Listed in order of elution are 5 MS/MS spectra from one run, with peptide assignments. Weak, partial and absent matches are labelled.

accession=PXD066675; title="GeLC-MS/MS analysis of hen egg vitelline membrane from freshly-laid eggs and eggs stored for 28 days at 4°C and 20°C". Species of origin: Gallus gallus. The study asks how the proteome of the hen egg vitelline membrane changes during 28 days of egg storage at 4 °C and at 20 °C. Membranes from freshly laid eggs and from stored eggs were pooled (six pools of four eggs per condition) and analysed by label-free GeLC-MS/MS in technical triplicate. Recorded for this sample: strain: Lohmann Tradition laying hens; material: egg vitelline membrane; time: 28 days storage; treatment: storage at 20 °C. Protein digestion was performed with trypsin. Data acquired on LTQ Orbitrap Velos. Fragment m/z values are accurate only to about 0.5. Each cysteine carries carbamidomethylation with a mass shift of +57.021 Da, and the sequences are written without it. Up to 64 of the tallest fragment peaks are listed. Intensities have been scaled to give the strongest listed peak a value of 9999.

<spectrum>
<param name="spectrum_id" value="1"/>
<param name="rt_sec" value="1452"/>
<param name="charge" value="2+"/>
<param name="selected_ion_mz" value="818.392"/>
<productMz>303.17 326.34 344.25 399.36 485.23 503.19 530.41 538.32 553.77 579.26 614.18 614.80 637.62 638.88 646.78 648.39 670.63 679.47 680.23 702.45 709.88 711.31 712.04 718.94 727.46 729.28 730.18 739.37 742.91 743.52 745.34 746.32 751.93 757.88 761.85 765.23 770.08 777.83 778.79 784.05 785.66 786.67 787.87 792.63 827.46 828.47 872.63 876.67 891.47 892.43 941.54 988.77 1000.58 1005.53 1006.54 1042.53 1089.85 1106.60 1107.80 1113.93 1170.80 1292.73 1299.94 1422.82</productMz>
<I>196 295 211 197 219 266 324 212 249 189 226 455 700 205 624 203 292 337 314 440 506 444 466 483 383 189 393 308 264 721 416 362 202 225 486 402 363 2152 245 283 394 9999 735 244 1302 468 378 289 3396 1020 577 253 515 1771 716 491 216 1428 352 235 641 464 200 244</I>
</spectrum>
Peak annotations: y2 +KR (303.17), y4 +M(ox)E (579.26), y7 +PNT (891.47), y8 +N (1005.53), y9 +T (1106.60), y10 +W (1292.73), b3 +LTE (344.25), b4 +W (530.41), b6 +TN (745.34), b3-H2O (326.34), b6-H2O (727.46), y7 isotope (892.43), y8 isotope (1006.54), y9 isotope (1107.80)
Best candidate: LTEWTNPNTM(ox)EKR
Est. probability: 99%
PTMs: oxidation on M10 | Explained intensity: 27% | Residues whose order the peaks leave open: L1-E3, P7-T9, M10-E11, K12-R13

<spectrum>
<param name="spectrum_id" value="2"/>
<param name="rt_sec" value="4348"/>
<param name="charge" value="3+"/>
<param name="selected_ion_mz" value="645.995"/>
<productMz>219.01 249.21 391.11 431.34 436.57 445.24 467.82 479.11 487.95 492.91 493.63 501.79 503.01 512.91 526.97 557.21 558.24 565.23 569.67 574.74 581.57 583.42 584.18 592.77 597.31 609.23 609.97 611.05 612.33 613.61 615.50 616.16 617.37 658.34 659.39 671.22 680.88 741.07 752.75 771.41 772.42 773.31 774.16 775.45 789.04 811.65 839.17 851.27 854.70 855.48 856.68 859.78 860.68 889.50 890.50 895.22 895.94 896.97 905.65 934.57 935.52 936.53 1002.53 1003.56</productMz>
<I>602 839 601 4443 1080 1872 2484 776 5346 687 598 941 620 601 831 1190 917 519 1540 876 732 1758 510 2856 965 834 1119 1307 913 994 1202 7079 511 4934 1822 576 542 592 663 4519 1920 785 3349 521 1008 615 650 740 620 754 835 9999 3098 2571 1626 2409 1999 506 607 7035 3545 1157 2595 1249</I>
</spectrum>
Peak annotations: y4 (557.21), y5 +T (658.34), y6 +I (771.41), y7 +Y (934.57), y7 2+ (467.82), y14 2+ (859.78), y15 2+ +A (895.22), b2 +FA (219.01), b4 +GD (391.11), b8 (889.50), b8 2+ (445.24), b9 +I (1002.53), b9 2+ (501.79), b10 2+ +Y (583.42), b14 2+ (839.17), b15 2+ +L (895.94), b9-H2O 2+ (492.91), y15 3+ or b15 3+ (597.31), y5 isotope (659.39), y6 isotope (772.42), b8 isotope (890.50), y7 isotope (935.52), b9 isotope (1003.56)
Best candidate: FAGDDRNLIYITCHLK
Est. probability: 99%
PTMs: only the fixed ones | Explained intensity: 52% | Protein: Zona pellucida sperm-binding protein 3 (ZP3L2, A0A8V0ZDY9) | Protein's organism: Gallus gallus | Residues whose order the peaks leave open: G3-D4, D5-L8, C13-H14

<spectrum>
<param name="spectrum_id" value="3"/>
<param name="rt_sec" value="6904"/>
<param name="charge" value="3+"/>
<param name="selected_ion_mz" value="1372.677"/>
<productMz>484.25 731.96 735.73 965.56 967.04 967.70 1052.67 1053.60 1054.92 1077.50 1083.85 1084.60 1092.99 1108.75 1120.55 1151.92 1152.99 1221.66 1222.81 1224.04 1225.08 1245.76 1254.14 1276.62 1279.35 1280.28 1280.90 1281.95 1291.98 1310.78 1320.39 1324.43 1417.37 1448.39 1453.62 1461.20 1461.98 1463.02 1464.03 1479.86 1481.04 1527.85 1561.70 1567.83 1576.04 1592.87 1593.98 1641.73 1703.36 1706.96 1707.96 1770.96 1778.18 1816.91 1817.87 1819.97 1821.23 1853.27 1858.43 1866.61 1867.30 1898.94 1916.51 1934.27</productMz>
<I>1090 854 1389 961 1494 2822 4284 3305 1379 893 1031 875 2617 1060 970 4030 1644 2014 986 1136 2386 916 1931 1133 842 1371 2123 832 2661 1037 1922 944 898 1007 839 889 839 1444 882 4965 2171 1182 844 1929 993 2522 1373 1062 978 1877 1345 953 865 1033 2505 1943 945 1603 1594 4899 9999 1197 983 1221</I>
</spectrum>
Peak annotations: y4 (484.25), y6 +NH (735.73), y8 +TE (965.56), y9 +S (1052.67), y10 +V (1151.92), y11 +E (1280.90), y13 +QA (1479.86), y14 +I (1592.87), y15 +N (1706.96), y16 +L (1819.97), y26 2+ (1448.39), y29 2+ +TER (1641.73), y31 2+ +WS (1778.18), b10 (1221.66), b15 (1770.96), b16 +Q (1898.94), b19 2+ +LGD (1092.99), b32 2+ (1816.91), b33 2+ +V (1866.61), y9 isotope (1053.60), y10 isotope (1152.99), b10 isotope (1222.81), y11 isotope (1281.95), y13 isotope (1481.04), y14 isotope (1593.98), y15 isotope (1707.96)
Best candidate: LMSDDWSTERPFTGFQLGDILNIQAEVSTENHVPLR
Est. probability: 90%
PTMs: none | Explained intensity: 47% | Protein: Zona pellucida sperm-binding protein 3 (ZP3, P79762) | Protein's organism: Gallus gallus | Residues whose order the peaks leave open: L1-D5, W6-S7, T8-R10, P11-F15, L17-D19, Q24-A25, T29-E30, N31-H32, P34-R36

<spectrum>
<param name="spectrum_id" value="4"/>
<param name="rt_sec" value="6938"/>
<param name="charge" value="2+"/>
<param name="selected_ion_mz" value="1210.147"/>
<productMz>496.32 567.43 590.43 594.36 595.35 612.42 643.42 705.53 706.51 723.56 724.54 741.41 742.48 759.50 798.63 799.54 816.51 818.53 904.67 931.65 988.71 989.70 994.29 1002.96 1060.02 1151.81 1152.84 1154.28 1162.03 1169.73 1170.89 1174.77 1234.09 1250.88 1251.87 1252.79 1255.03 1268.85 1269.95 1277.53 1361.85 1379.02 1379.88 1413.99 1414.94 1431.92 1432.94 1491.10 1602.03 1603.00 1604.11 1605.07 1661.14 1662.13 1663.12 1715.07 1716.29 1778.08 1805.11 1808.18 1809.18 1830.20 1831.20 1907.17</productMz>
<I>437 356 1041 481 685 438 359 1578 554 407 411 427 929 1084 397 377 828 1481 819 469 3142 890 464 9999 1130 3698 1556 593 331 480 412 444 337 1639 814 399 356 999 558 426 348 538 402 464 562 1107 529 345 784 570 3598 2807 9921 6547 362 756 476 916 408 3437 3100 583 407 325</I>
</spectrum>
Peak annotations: y6 (590.43), y7 +D (705.53), y8 +I (818.53), y9 +L (931.65), y10 +G (988.71), y11 +Y (1151.81), y12 +V (1250.88), y13 +Q (1379.02), y15 +PQ (1604.11), y16 +G (1661.14), y17 +F (1808.18), y17 2+ (904.67), y18 +V (1907.17), y19 2+ +P (1002.96), y20 2+ +N (1060.02), b6 (612.42), b7 +F (759.50), b8 +G (816.51), b11 +PQQ (1169.73), b12 +V (1268.85), b13 +Y (1431.92), b15 +GL (1602.03), b16 +I (1715.07), b17 +D (1830.20), y13-NH3 (1361.85), b5-NH3 (496.32), b6-H2O (594.36), b6-NH3 (595.35), b7-NH3 (742.48), b8-H2O (798.63), b13-H2O (1413.99), b13-NH3 (1414.94), y7 isotope (706.51), y10 isotope (989.70), y11 isotope (1152.84), b11 isotope (1170.89), y12 isotope (1251.87), b12 isotope (1269.95), y13 isotope (1379.88), b13 isotope (1432.94), b15 isotope (1603.00), y15 isotope (1605.07), y16 isotope (1662.13), y17 isotope (1809.18), b17 isotope (1831.20)
Best candidate: TSLNPVFGPQQVYGLIDGSVSIK
Est. probability: 99%
PTMs: none | Explained intensity: 90% | Protein: Polymeric immunoglobulin receptor (PIGR, A0A8V1ACV0) | Protein's organism: Gallus gallus | Residues whose order the peaks leave open: T1-L3, P9-Q10, G18-K23

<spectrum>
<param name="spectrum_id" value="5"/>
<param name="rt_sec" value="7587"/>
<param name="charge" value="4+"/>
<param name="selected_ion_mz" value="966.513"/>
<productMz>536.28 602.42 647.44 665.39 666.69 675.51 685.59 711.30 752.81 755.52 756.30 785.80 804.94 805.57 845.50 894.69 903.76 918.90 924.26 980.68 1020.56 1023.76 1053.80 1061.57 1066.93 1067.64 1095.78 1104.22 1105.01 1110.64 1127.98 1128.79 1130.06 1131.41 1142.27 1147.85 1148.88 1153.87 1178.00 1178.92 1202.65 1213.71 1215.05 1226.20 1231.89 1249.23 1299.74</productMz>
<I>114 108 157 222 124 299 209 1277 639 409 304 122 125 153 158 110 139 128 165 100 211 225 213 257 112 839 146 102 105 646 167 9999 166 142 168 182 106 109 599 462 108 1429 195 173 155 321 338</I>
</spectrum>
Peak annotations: y20 2+ (1178.00), b6 (665.39)
Best candidate: TASYLEPYDLLTAAVPITDTLYVMLKIEGQHQLR
Est. probability: 60%
Close rivals: something else - 40%